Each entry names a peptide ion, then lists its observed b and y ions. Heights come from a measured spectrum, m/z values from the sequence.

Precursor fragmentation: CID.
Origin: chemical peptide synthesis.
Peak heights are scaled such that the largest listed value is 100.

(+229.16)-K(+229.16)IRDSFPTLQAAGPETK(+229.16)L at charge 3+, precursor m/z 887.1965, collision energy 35
```
mz[294.218]=2 b1^2
mz[360.229]=1 y4^2
mz[408.755]=2 y5^2
mz[428.810]=5 b3^2
mz[437.266]=5 y6^2
mz[486.324]=23 b4^2
mz[489.360]=7 y2
mz[508.303]=1 y8^2
mz[529.840]=3 b5^2
mz[572.332]=4 y9^2
mz[587.428]=10 b1
mz[590.407]=21 y3
mz[603.374]=4 b6^2
mz[628.874]=4 y10^2
mz[651.900]=4 b7^2
mz[679.398]=6 y11^2
mz[700.512]=11 b2
mz[702.424]=15 b8^2
mz[719.450]=10 y4
mz[727.924]=11 y12^2
mz[758.966]=22 b9^2
mz[801.459]=15 y13^2
mz[816.503]=43 y5
mz[822.995]=100 b10^2
mz[856.613]=19 b3
mz[858.514]=100 b11^2
mz[873.524]=42 y6
mz[894.033]=19 b12^2
mz[902.488]=3 y15^2
mz[922.543]=50 b13^2
mz[944.561]=36 y7
mz[971.070]=2 b14^2
mz[971.640]=12 b4
mz[980.539]=4 y16^2
mz[1015.599]=23 y8
mz[1035.591]=8 b15^2
mz[1037.081]=6 y17^2
mz[1058.672]=4 b5
mz[1086.115]=5 b16^2
mz[1143.657]=9 y9
mz[1205.741]=9 b6
mz[1256.741]=3 y10
mz[1264.744]=3 b17^2
mz[1302.793]=1 b7
mz[1357.789]=2 y11
mz[1403.841]=2 b8
mz[1454.842]=4 y12
mz[1516.925]=2 b9
mz[1644.984]=3 b10
mz[1688.942]=9 y14
mz[1716.021]=2 b11
mz[1787.058]=2 b12
mz[1844.079]=2 b13
```

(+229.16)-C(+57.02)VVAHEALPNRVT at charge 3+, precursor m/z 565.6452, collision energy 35
```
mz[385.730]=6 y7^2
mz[398.720]=28 b5^2
mz[450.251]=1 y8^2
mz[463.242]=61 b6^2
mz[489.278]=4 y4
mz[498.760]=100 b7^2
mz[518.780]=9 y9^2
mz[554.299]=3 y10^2
mz[555.302]=39 b8^2
mz[586.331]=62 y5
mz[588.338]=12 b3
mz[659.375]=24 b4
mz[660.850]=12 b10^2
mz[699.415]=16 y6
mz[738.901]=1 b11^2
mz[770.452]=24 y7
mz[788.435]=4 b12^2
mz[796.434]=2 b5
mz[899.495]=12 y8
```

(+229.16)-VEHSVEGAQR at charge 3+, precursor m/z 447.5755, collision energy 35
```
mz[175.119]=8 y1
mz[187.611]=4 y3^2
mz[298.174]=55 b3^2
mz[303.178]=6 y2
mz[329.239]=4 b1
mz[330.177]=2 y6^2
mz[341.690]=67 b4^2
mz[373.693]=5 y7^2
mz[374.215]=6 y3
mz[391.224]=21 b5^2
mz[431.236]=63 y4
mz[455.745]=13 b6^2
mz[458.281]=30 b2
mz[484.256]=10 b7^2
mz[506.744]=2 y9^2
mz[519.775]=6 b8^2
mz[560.279]=100 y5
mz[583.804]=7 b9^2
mz[595.340]=29 b3
mz[659.347]=34 y6
mz[682.372]=6 b4
mz[746.379]=20 y7
mz[781.441]=4 b5
```

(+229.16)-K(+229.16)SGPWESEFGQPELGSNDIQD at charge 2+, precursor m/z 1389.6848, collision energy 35
```
mz[587.428]=7 b1
mz[674.460]=3 b2
mz[731.482]=4 b3
mz[748.311]=2 y7
mz[782.414]=3 b10^2
mz[846.443]=18 b11^2
mz[861.395]=6 y8
mz[894.970]=1 b12^2
mz[959.491]=13 b13^2
mz[1014.614]=7 b5
mz[1016.033]=16 b14^2
mz[1044.544]=8 b15^2
mz[1087.490]=48 y10
mz[1088.060]=15 b16^2
mz[1143.656]=23 b6
mz[1145.081]=4 b17^2
mz[1202.595]=61 b18^2
mz[1230.688]=7 b7
mz[1259.137]=13 b19^2
mz[1272.570]=4 y12
mz[1323.166]=16 b20^2
mz[1359.731]=18 b8
mz[1419.639]=1 y13
mz[1506.799]=19 b9
mz[1563.821]=11 b10
mz[1635.713]=3 y15
mz[1691.879]=100 b11
mz[1917.975]=11 b13
```

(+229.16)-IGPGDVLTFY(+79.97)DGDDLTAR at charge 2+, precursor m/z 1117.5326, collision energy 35
```
mz[343.254]=16 b1
mz[347.204]=3 y3
mz[400.276]=11 b2
mz[460.288]=38 y4
mz[497.328]=2 b3
mz[553.214]=4 y9^2
mz[554.350]=6 b4
mz[575.315]=51 y5
mz[626.748]=7 y10^2
mz[669.377]=100 b5
mz[677.272]=6 y11^2
mz[690.342]=6 y6
mz[733.814]=8 y12^2
mz[747.363]=91 y7
mz[768.445]=36 b6
mz[783.348]=5 y13^2
mz[840.861]=5 y14^2
mz[862.390]=16 y8
mz[869.372]=6 y15^2
mz[881.529]=34 b7
mz[917.898]=14 y16^2
mz[946.409]=27 y17^2
mz[982.577]=29 b8
mz[1105.420]=15 y9
mz[1129.646]=12 b9
mz[1252.488]=16 y10
mz[1353.536]=30 y11
mz[1372.675]=10 b10
mz[1466.620]=22 y12
mz[1487.702]=61 b11
mz[1544.724]=4 b12
mz[1565.688]=60 y13
mz[1659.750]=25 b13
mz[1680.715]=3 y14
mz[1737.737]=10 y15
mz[1774.777]=25 b14
mz[1834.790]=10 y16
mz[1887.861]=4 b15
mz[1891.811]=17 y17
```

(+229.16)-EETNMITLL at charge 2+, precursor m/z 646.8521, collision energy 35
```
mz[245.186]=25 y2
mz[346.234]=37 y3
mz[459.318]=12 y4
mz[488.255]=25 b2
mz[589.303]=50 b3
mz[590.358]=62 y5
mz[834.386]=25 b5
mz[947.471]=100 b6
mz[1048.518]=62 b7
```

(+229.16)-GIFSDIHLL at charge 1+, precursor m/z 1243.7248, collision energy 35
```
mz[400.276]=2 b2
mz[547.344]=5 b3
mz[634.376]=4 b4
mz[749.403]=81 b5
mz[844.456]=4 y7
mz[862.487]=46 b6
mz[957.540]=2 y8
mz[999.546]=85 b7
mz[1112.630]=100 b8
```

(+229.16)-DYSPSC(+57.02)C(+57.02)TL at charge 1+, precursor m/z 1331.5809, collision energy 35
```
mz[508.260]=35 b2
mz[553.211]=4 y4
mz[595.292]=100 b3
mz[640.243]=1 y5
mz[692.345]=5 b4
mz[737.296]=57 y6
mz[779.377]=26 b5
mz[824.328]=20 y7
mz[939.408]=40 b6
mz[987.391]=16 y8
mz[1099.439]=62 b7
mz[1200.486]=82 b8
```

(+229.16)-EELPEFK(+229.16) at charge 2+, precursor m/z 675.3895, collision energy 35
```
mz[359.213]=17 b1
mz[375.223]=1 y4^2
mz[376.276]=13 y1
mz[488.255]=70 b2
mz[523.344]=37 y2
mz[601.339]=71 b3
mz[652.387]=9 y3
mz[698.392]=3 b4
mz[749.440]=100 y4
mz[827.435]=23 b5
mz[862.524]=31 y5
mz[974.503]=8 b6
mz[991.566]=14 y6
```